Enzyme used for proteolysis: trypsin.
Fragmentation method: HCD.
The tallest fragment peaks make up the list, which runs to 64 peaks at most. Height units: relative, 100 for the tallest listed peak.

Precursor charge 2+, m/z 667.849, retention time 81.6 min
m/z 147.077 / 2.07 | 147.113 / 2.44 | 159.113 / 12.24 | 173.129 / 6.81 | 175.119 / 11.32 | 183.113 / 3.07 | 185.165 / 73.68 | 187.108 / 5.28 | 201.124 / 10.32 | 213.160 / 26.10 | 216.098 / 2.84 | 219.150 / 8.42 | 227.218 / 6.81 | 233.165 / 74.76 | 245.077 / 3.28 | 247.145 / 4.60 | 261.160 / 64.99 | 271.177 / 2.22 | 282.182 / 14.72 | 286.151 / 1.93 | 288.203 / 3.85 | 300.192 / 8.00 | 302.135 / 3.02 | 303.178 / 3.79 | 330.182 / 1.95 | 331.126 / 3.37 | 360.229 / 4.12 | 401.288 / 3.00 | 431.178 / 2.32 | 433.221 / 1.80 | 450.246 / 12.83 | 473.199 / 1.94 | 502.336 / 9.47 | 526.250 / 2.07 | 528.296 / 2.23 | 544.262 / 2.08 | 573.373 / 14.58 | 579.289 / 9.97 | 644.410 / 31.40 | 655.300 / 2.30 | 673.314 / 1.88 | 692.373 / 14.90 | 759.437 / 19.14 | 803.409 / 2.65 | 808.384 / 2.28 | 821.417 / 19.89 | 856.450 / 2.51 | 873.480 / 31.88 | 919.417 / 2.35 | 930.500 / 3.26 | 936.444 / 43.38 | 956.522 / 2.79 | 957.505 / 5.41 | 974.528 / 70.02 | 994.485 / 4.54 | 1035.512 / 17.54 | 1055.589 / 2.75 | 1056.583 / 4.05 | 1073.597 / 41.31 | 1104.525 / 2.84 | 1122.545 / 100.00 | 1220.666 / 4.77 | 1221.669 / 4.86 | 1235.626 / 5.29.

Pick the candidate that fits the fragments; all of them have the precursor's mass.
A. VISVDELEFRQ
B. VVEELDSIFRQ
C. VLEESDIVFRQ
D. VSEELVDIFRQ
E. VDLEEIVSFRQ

A
The b and y ion matches total 12 for A, 4 for B, 7 for C, 5 for D and 4 for E.

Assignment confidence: fairly confident
Peak labels:
* 147.08 = y1 +Q
* 303.18 = y2 +R
* 450.25 = y3 +F
* 579.29 = y4 +E
* 692.37 = y5 +L
* 821.42 = y6 +E
* 936.44 = y7 +D
* 1035.51 = y8 +V
* 1122.55 = y9 +S
* 1235.63 = y10 +I
* 213.16 = b2 +VI
* 300.19 = b3 +S
* 286.15 = y2-NH3
* 433.22 = y3-NH3
* 803.41 = y6-H2O
* 919.42 = y7-NH3
* 1104.53 = y9-H2O
* 282.18 = b3-H2O
* 185.17 = a2
* 159.11 = internal-SV-CO
* 173.13 = internal-IS-CO
* 183.11 = internal-IS-H2O
* 187.11 = internal-SV
* 201.12 = internal-IS
* 245.08 = internal-DE
* 302.14 = internal-SVD
* 431.18 = internal-SVDE